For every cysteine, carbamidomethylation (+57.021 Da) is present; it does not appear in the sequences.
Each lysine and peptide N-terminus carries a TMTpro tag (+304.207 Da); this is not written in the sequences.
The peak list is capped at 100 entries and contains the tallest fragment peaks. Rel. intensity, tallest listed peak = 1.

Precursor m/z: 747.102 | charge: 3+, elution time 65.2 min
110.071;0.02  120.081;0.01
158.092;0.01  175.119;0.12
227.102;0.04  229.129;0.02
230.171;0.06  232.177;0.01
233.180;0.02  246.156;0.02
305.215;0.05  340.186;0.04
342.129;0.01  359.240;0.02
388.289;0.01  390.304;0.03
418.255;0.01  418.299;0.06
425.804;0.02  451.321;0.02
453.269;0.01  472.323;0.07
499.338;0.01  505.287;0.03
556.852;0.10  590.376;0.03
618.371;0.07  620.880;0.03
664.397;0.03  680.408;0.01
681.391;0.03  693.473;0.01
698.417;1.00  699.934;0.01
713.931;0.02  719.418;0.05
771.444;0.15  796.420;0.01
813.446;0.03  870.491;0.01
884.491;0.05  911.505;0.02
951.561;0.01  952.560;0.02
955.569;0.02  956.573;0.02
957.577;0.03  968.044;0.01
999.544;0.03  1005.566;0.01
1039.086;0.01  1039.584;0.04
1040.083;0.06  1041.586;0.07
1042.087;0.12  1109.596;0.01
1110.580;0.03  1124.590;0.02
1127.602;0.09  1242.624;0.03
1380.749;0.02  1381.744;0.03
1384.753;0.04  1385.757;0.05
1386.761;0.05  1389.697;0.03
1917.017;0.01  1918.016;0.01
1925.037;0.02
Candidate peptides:
1. IKFDQSVDPEIIAR | almost certain
Modifications: only the fixed ones; Molecular formula: C89[13C]14H169N21[15N]4O29; Bond coverage: 12 of 13; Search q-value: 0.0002; Protein: ATP-dependent zinc metalloprotease YME1L1 (YME1L1, Q96TA2); Protein positions: 523-536; Protein's organism: Homo sapiens; Precursor neutral mass: 2238.284 Da
What each peak is: 698.417 -> y6, 771.444 -> b8++, 175.119 -> y1, 556.852 -> b4++, 1127.602 -> y10, 472.323 -> y4, 418.299 -> b1, 884.491 -> b10++, 305.215 -> intact tag, 227.102 -> PE internal, 340.186 -> PEI internal, 1110.580 -> y10-NH3, 664.397 -> b6++, 390.304 -> a1, 813.446 -> y7, 999.544 -> y9, 1389.697 -> y12, 681.391 -> y6-NH3, 1242.624 -> y11, 620.880 -> b5++, 911.505 -> y13++, 713.931 -> b7++, 425.804 -> b2++, 246.156 -> y2, 229.129 -> y2-NH3, 359.240 -> y3, 453.269 -> PEII internal, 158.092 -> y1-NH3, 342.129 -> DPE internal, 499.338 -> b3++, 1109.596 -> y10-H2O, 120.081 -> imm. F, 796.420 -> y7-NH3, 680.408 -> y6-H2O

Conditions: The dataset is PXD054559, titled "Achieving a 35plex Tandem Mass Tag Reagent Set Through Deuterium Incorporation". Source organism: Homo sapiens. The sample: material: cells. Peptides were produced with trypsin as the protease. Fragmented using HCD.